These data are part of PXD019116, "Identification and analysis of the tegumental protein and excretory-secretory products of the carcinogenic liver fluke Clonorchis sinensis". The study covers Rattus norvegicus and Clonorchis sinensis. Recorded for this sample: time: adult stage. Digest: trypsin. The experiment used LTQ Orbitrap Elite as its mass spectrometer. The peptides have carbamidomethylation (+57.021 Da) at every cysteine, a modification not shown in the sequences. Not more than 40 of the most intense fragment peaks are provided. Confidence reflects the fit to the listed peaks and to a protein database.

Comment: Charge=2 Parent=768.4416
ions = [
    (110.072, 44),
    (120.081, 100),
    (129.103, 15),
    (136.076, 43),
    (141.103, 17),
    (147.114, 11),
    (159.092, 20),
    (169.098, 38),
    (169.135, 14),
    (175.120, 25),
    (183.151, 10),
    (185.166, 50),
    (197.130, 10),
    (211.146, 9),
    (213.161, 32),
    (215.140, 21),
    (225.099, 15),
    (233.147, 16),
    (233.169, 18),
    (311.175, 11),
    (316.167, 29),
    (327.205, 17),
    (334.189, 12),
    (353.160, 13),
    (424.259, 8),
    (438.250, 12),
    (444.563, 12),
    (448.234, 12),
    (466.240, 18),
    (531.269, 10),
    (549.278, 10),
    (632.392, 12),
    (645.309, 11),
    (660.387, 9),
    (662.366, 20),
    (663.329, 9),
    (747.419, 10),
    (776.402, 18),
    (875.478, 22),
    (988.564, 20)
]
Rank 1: LVNPVHSQLPAFLT
Certainty: almost certain, 99%
Molecular formula: C72H114N18O19 | Calculated mass: 1534.8508 Da | Precursor error: +11.6 ppm | Matched intensity: 74% | Cleavages seen: 8 of 13 | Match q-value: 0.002 | Measured neutral mass: 1534.869 Da | Cleavage: one end was not made by the enzyme | Stretches of unproven order: L1-V2, V5-H6, P10-F12, L13-T14
Peak labels: 110.072 [immonium H]; 120.081 [immonium F]; 141.103 [internal PA-CO]; 169.098 [internal PA]; 169.135 [internal PV-CO]; 183.151 [internal LP-CO]; 185.166 [a(2)]; 197.130 [internal PV]; 211.146 [internal LP]; 213.161 [b(2)]; 215.140 [y(2)-H2O]; 225.099 [internal HS]; 233.147 [y(2)]; 311.175 [internal VNP]; 316.167 [internal PAF]; 327.205 [b(3)]; 334.189 [internal PVH]; 353.160 [internal HSQ]; 424.259 [b(4)]; 438.250 [b(8)++]; 448.234 [internal NPVH]; 549.278 [internal PVHSQ]; 632.392 [a(6)]; 660.387 [b(6)]; 662.366 [y(12)++]; 747.419 [b(7)]; 875.478 [b(8)]; 988.564 [b(9)]